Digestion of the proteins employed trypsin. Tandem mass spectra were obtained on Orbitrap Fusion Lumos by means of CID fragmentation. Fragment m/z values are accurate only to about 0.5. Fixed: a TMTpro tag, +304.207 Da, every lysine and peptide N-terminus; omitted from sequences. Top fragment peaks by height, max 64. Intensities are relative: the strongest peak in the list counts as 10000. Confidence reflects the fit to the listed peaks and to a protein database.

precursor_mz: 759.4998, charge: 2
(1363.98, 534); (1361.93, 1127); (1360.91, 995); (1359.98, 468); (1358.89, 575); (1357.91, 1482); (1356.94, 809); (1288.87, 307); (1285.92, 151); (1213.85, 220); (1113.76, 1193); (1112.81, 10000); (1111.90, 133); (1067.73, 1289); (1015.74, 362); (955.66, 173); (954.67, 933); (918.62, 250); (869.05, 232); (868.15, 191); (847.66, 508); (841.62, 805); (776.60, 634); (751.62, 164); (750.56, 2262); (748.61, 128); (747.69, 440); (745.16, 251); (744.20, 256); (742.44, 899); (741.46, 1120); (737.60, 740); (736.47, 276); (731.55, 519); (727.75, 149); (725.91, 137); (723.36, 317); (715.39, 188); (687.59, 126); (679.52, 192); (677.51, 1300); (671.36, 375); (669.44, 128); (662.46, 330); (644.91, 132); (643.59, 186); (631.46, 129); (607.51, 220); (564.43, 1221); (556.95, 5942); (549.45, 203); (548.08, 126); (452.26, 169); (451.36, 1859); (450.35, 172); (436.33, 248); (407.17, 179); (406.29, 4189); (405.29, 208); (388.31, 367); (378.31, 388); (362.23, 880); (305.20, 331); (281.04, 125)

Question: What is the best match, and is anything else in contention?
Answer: TPPAAVLLK
How sure: firm, 99%

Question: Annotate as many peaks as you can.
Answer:
451.36 → y1
564.43 → y2
677.51 → y3
776.60 → y4
847.66 → y5
918.62 → y6
1015.74 → y7
1112.81 → y8
556.95 → y8^2
406.29 → b1
671.36 → b4
841.62 → b6
954.67 → b7
1067.73 → b8
378.31 → a1
750.56 → prec-H2O^2
407.17 → b1 M+1
452.26 → y1 M+1
955.66 → b7 M+1
1113.76 → y8 M+1

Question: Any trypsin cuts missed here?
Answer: No.

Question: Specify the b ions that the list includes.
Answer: b1, b4, b6, b7 and b8.

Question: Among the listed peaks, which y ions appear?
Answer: y1, y2, y3, y4, y5, y6, y7 and y8.

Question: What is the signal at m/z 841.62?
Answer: m/z 841.62 represents b6, namely the first 6 residues (TPPAAV), charge 1+.